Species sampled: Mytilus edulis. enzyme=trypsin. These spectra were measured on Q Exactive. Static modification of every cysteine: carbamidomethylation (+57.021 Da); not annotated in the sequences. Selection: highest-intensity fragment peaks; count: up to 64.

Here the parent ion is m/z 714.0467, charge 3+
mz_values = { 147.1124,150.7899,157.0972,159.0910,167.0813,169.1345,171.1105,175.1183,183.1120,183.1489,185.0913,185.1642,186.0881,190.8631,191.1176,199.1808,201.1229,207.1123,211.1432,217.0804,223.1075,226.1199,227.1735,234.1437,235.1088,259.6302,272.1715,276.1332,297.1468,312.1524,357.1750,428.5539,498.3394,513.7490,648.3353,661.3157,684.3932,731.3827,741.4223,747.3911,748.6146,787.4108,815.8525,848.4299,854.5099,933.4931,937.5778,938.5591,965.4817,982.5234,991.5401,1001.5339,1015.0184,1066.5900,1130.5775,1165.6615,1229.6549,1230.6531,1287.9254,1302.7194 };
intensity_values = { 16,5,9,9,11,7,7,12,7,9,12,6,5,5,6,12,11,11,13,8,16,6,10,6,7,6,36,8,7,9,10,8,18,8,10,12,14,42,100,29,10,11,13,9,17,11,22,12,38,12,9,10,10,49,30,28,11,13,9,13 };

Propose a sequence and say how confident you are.
LPSFESLHVEM[+15.9949]LGGEIIPR
Probability correct: 90%

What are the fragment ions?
{"y1+": 175.1183, "y2+": 272.1715, "y4+": 498.3394, "y6+": 684.3932, "y7+": 741.4223, "y8+": 854.5099, "y9+": 1001.5339, "y10+": 1130.5775, "y11+": 1229.6549, "y15++": 848.4299, "y17++": 965.4817, "b2+": 211.1432, "b6+": 661.3157, "y10-CH4SO+": 1066.5900, "y12-CH4SO+": 1302.7194, "y17-CH4SO++": 933.4931, "a2+": 183.1489, "internal LGGE": 357.1750, "y11+ 13C": 1230.6531}